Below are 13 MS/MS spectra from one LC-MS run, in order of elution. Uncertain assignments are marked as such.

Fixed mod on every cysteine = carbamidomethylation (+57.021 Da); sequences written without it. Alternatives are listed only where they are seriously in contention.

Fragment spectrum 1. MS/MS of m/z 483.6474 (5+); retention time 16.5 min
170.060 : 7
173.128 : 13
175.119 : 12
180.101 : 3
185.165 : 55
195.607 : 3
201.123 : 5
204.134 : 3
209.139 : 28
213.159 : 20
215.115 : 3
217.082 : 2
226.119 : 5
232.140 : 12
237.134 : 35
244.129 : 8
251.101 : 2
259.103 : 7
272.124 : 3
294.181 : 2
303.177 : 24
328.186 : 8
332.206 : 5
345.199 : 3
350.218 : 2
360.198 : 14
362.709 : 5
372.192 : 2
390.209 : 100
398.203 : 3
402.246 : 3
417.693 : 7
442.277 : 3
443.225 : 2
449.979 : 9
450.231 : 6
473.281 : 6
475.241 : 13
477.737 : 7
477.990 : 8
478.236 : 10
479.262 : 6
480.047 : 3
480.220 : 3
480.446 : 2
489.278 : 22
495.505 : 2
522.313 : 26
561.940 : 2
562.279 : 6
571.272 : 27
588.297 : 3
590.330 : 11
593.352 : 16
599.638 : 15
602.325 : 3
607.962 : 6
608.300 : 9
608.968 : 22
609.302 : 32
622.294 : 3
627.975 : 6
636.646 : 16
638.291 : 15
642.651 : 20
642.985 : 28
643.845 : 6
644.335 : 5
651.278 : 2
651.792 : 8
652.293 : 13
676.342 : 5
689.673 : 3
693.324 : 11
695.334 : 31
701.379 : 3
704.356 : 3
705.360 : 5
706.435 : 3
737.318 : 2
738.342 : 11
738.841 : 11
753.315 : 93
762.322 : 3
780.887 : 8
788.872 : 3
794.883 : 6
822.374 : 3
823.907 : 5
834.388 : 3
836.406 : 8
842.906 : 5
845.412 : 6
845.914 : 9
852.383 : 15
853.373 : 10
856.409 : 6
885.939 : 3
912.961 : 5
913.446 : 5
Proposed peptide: unassigned

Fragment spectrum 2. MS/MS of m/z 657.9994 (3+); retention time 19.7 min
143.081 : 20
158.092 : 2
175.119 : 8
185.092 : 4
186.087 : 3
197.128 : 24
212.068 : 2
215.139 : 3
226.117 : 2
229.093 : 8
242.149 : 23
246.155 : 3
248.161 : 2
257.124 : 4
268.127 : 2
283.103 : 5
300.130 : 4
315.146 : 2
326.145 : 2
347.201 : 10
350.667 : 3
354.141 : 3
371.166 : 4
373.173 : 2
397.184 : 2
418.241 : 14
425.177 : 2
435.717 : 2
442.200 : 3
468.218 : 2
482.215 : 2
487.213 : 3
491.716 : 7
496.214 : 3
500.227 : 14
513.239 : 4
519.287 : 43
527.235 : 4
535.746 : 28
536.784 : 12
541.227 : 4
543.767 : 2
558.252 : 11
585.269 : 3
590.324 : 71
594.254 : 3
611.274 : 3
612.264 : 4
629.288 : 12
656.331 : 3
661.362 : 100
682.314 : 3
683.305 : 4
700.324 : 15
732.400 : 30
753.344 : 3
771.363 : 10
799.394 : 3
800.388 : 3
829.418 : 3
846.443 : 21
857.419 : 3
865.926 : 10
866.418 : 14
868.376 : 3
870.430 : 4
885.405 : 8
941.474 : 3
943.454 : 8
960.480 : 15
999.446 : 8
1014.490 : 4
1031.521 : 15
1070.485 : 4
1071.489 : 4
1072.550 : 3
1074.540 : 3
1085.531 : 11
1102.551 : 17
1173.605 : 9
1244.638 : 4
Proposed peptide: no reliable match

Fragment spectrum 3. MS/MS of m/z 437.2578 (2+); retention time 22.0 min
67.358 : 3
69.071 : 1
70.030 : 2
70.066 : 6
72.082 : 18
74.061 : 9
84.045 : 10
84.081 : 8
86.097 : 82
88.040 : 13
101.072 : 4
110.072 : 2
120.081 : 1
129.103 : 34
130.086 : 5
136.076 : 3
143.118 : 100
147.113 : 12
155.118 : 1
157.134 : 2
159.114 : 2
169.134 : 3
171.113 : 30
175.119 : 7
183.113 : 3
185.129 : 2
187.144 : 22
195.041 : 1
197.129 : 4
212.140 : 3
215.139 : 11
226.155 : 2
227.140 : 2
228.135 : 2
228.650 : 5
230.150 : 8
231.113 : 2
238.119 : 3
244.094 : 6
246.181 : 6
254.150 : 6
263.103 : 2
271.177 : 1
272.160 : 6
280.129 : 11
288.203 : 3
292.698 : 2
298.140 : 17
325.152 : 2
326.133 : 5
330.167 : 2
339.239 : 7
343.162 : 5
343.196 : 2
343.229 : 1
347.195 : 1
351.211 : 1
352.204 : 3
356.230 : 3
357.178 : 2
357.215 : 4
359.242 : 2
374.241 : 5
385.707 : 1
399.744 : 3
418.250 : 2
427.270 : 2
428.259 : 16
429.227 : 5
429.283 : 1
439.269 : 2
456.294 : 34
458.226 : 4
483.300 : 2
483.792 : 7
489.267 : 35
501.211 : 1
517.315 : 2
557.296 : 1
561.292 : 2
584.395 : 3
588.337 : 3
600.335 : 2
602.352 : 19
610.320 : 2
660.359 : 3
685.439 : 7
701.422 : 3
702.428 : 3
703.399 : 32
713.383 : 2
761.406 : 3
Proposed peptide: GLTIDQVK, 0.85
Backbone bonds with an ion: 6 of 7
Protein's organism: Nezara viridula
Fragment annotation: 147.113 = y1; 246.181 = y2; 374.241 = y3; 489.267 = y4; 602.352 = y5; 703.399 = y6; 352.204 = y6²⁺; 171.113 = b2; 272.160 = b3; 129.103 = y1-H2O; 130.086 = y1-NH3; 356.230 = y3-H2O; 357.215 = y3-NH3; 343.196 = y6-H2O²⁺; 399.744 = y7-H2O²⁺; 254.150 = b3-H2O; 610.320 = b6-H2O; 143.118 = a2; 187.144 = internal LT-CO; 197.129 = internal LT-H2O; 215.139 = internal LT; 228.135 = internal QV; 244.094 = internal DQ; 330.167 = internal TID; 343.162 = internal DQV; 357.178 = internal IDQ; 458.226 = internal TIDQ; 72.082 = imm. V; 74.061 = imm. T; 84.045 = imm. Q-NH3; 84.081 = imm. K-NH3; 86.097 = imm. L/I; 88.040 = imm. D; 101.072 = imm. Q

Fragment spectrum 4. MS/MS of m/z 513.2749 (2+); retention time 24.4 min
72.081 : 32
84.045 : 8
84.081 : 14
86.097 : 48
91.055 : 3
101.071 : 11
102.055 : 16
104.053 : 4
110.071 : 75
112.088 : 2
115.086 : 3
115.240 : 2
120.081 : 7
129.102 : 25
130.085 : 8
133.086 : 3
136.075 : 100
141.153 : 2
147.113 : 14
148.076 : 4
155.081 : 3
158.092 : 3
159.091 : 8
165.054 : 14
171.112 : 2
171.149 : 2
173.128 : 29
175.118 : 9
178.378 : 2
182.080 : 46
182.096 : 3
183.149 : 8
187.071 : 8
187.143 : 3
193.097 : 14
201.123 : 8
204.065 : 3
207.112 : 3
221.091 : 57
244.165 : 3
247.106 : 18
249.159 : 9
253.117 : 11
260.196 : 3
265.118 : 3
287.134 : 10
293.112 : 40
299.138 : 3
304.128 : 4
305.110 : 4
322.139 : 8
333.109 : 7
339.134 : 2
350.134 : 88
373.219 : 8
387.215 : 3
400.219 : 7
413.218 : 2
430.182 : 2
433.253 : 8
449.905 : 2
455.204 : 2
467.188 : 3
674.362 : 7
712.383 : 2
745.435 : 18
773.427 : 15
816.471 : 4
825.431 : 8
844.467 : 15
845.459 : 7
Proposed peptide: not identified

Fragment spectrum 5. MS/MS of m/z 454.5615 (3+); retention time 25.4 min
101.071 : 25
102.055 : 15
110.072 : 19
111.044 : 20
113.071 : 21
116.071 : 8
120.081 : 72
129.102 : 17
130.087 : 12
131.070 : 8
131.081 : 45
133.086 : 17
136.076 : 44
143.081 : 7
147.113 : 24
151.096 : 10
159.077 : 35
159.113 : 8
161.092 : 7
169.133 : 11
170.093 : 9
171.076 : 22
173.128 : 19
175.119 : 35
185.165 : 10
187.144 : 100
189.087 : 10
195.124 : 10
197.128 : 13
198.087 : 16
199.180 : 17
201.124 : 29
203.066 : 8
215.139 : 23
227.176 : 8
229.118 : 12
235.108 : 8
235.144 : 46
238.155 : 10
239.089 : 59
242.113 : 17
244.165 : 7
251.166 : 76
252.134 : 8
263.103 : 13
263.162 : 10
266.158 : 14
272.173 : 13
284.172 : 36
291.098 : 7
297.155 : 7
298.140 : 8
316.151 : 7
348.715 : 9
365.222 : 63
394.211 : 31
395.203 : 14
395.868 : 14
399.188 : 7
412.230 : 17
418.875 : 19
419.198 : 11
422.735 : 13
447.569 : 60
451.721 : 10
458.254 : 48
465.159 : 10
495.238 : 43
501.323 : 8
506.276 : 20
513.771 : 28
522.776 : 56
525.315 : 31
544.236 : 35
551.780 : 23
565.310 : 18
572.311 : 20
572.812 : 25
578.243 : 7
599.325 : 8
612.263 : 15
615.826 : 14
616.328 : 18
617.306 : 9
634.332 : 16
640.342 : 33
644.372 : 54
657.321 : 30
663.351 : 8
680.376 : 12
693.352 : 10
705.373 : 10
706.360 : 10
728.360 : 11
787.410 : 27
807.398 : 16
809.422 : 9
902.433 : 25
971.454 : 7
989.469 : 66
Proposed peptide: none found

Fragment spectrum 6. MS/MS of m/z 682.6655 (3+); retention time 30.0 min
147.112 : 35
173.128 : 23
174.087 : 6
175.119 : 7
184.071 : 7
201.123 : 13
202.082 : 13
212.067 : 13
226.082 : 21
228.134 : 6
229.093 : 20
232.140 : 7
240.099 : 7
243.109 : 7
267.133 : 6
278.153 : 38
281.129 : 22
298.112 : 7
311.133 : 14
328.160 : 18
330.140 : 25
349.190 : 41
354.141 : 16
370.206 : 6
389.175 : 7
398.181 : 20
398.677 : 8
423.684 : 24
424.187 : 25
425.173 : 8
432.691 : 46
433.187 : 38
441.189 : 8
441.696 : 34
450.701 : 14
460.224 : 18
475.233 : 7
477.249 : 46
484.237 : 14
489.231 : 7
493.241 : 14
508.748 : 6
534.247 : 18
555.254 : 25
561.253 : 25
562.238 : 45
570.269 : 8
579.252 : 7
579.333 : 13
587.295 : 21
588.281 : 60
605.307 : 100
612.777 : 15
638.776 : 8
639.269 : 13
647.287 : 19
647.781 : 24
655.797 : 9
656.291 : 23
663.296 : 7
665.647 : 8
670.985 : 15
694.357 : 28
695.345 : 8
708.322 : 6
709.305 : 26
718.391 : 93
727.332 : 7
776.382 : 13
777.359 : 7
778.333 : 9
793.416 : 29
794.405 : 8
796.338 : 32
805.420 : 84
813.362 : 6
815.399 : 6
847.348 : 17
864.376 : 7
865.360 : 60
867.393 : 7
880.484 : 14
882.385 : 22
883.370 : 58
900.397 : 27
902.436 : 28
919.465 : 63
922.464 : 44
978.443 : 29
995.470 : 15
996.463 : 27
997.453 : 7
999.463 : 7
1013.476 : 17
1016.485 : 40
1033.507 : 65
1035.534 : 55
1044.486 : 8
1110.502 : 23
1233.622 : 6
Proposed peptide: unidentified

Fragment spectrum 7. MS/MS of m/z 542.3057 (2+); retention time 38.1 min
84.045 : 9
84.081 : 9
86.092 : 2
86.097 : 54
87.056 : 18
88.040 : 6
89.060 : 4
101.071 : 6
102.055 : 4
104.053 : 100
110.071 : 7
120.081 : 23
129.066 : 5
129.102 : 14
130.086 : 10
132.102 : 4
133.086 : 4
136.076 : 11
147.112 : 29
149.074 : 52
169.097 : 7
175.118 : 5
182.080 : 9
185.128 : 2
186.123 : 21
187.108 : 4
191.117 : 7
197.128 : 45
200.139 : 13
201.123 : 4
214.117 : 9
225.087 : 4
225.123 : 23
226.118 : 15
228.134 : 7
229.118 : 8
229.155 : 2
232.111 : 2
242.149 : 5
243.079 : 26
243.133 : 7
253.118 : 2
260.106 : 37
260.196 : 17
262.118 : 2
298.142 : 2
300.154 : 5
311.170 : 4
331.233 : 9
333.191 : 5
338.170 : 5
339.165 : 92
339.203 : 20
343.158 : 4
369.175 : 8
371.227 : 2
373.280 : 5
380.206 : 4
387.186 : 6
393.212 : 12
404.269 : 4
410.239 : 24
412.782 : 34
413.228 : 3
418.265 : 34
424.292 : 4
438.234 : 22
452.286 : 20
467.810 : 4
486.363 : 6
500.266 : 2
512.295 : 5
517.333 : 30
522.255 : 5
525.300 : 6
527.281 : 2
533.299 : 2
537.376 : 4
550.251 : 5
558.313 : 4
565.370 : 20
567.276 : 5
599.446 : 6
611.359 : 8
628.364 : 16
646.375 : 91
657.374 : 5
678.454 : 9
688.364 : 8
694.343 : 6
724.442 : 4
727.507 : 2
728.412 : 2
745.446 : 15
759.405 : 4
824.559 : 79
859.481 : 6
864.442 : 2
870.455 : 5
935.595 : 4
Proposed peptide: not identified
Several fragments fit a peptide of similar m/z: MQPQIILLK (2+, m/z 542.33): 147.112 = y1; 260.106 = b2; 260.196 = y2; 373.280 = y3; 486.363 = y4; 599.446 = y5; 727.507 = y6; 824.559 = y7

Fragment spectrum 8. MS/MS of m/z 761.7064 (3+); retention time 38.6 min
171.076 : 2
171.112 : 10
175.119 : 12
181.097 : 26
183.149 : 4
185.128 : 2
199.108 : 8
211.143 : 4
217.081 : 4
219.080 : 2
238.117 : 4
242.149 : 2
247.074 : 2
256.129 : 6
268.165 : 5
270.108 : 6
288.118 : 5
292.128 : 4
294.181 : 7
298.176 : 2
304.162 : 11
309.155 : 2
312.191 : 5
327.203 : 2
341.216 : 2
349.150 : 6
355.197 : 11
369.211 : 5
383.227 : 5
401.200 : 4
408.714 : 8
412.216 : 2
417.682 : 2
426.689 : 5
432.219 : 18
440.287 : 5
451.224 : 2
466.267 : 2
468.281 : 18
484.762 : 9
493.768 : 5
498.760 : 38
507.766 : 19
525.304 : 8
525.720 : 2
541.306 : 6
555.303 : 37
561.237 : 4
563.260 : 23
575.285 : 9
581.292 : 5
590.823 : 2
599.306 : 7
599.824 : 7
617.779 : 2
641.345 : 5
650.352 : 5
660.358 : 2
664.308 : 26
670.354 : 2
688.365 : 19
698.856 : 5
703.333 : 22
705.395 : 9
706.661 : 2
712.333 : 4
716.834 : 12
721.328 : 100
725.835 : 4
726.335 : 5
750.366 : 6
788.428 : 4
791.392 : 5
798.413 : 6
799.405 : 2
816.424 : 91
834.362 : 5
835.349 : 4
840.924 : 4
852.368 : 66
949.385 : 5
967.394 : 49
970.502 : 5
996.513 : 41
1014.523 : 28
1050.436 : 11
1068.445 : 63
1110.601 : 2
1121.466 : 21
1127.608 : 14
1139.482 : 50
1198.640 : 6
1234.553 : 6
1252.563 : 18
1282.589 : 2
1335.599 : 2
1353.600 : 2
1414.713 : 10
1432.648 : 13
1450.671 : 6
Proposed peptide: no reliable match

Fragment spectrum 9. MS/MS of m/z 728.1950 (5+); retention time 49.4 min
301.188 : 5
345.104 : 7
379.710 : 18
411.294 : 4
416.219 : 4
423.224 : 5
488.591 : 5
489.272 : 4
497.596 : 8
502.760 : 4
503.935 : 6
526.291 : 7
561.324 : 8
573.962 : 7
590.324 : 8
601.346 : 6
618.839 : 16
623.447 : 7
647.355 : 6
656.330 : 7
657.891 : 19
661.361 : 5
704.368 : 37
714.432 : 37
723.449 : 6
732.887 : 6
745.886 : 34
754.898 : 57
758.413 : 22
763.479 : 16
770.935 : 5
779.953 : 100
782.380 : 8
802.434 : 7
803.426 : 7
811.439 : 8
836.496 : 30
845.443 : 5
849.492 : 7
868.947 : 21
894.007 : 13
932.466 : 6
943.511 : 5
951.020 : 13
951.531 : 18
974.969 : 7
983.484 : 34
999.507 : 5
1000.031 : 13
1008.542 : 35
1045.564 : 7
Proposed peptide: none found

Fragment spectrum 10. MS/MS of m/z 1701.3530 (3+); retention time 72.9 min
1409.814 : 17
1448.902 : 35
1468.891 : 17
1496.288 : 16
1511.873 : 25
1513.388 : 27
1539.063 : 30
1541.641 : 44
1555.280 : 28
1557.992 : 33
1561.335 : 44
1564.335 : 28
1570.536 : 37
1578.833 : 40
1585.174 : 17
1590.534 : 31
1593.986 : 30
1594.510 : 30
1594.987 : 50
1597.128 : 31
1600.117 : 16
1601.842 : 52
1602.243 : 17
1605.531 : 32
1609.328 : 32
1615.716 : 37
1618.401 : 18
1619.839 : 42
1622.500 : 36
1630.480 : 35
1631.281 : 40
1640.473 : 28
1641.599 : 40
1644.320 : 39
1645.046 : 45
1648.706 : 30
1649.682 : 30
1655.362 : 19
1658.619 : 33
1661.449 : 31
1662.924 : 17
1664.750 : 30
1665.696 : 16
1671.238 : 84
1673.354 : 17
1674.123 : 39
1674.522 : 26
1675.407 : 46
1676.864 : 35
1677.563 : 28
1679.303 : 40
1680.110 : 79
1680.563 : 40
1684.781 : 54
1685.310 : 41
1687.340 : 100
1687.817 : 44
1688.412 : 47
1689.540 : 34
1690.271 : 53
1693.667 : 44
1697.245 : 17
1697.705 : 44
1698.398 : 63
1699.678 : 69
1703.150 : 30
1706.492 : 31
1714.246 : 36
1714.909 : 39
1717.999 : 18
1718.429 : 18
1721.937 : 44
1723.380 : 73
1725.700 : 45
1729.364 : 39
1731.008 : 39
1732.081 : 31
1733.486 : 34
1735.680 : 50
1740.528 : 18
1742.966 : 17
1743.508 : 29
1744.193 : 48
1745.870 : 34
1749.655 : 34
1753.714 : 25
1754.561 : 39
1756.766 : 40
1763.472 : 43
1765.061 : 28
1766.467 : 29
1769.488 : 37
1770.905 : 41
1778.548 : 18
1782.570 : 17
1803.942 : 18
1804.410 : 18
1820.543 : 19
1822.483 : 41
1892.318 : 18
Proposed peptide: no reliable match

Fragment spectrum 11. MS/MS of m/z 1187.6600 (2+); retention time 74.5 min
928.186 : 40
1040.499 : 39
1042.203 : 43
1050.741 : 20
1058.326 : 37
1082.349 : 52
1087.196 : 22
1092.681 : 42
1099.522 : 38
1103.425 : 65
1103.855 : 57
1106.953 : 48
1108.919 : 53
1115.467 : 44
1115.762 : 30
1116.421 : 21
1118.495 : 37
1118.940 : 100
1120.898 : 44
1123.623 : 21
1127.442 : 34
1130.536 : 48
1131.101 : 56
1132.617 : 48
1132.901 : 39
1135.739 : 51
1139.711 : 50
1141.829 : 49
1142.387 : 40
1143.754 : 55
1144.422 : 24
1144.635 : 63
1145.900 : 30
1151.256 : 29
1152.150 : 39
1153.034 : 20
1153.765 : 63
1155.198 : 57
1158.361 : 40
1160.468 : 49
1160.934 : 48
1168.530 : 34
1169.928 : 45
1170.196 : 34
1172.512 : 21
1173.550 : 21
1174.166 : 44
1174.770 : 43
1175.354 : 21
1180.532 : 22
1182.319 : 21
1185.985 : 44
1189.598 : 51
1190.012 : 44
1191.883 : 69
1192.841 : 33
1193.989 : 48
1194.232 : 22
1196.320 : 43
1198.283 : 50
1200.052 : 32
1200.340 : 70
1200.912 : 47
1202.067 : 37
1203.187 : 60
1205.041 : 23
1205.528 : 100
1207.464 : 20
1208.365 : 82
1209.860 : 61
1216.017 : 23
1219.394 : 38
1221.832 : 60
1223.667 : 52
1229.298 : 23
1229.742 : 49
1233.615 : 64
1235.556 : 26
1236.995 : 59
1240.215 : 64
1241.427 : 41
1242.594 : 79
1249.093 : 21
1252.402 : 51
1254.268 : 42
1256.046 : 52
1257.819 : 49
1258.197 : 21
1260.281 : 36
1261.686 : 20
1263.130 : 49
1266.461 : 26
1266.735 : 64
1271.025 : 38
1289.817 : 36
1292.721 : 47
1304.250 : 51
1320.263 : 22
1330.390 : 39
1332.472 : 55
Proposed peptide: not identified

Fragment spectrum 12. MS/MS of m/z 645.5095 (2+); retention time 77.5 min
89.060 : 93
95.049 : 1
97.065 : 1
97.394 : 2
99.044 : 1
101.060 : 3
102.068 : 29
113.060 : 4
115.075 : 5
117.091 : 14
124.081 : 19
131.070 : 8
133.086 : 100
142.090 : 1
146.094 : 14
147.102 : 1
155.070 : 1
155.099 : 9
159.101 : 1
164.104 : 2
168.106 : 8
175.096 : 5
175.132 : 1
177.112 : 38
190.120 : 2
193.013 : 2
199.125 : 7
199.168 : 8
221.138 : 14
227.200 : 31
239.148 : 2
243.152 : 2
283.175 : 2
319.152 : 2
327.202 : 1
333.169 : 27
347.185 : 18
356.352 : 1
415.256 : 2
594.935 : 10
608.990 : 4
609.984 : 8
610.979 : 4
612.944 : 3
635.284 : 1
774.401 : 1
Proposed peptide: unassigned

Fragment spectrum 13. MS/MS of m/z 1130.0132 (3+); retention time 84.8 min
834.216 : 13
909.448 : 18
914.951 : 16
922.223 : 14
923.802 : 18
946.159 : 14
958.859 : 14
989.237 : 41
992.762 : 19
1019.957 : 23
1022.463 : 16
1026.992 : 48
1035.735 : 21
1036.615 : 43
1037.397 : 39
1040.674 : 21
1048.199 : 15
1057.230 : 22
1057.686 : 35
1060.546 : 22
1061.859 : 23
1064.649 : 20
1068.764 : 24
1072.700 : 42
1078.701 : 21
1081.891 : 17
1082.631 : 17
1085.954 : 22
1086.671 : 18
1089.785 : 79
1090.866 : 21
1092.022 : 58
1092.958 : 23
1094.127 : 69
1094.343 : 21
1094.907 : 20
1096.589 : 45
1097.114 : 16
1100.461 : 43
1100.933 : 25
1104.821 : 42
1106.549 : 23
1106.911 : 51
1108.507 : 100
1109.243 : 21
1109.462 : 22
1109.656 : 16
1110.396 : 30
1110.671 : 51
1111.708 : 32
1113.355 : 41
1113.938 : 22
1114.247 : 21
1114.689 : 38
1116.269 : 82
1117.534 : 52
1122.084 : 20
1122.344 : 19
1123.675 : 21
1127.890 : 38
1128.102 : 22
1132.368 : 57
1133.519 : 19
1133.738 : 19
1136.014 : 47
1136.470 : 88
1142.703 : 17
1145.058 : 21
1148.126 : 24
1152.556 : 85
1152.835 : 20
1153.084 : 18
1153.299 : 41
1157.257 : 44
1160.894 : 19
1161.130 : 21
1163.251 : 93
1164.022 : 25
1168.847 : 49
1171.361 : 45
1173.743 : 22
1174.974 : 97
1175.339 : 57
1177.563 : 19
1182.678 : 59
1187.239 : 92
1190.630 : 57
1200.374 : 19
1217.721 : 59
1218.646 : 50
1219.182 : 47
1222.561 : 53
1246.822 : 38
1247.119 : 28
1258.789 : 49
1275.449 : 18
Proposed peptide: unknown

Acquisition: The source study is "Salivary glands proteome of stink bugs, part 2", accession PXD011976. The sample was prepared from Nezara viridula. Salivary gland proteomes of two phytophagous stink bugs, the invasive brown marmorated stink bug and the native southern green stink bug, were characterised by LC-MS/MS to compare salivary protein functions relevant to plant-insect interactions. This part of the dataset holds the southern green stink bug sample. Recorded for this sample: material: salivary glands; sex and stage: mature female; extract: soluble protein extract, trypsin digest. Protease used: trypsin. Acquired on Q Exactive Plus.